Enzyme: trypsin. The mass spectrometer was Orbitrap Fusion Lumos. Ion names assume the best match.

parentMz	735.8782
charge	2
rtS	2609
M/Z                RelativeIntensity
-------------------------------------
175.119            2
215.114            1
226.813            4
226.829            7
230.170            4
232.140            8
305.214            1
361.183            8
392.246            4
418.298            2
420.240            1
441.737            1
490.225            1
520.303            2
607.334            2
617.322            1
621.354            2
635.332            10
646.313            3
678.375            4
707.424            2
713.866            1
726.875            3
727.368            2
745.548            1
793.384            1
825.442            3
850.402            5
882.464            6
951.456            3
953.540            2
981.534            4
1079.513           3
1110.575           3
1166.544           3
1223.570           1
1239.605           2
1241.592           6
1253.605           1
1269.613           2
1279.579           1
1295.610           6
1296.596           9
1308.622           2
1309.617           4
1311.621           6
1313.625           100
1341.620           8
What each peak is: 175.119 (y1), 232.140 (y2), 361.183 (y3), 490.225 (y4), 646.313 (y6), 793.384 (y7), 850.402 (y8), 951.456 (y9), 1079.513 (y10), 392.246 (b1), 520.303 (b2), 621.354 (b3), 678.375 (b4), 825.442 (b5), 882.464 (b6), 981.534 (b7), 1110.575 (b8), 1239.605 (b9), 215.114 (y2-NH3), 953.540 (a7), 726.875 (parent-H2O^2), 727.368 (parent-NH3^2), 305.214 (whole tag)
Call: (tmtpro)-SQTGFGVEQ(deam)GR, probability 99%
Mods: a TMTpro tag on the N-terminus and deamidation on Q9; Chemical formula: C56[13C]7H100N16[15N]2O22; Cleavages seen: 10 of 10; Observed mass: 1469.742 Da; Residues the ladder does not order: none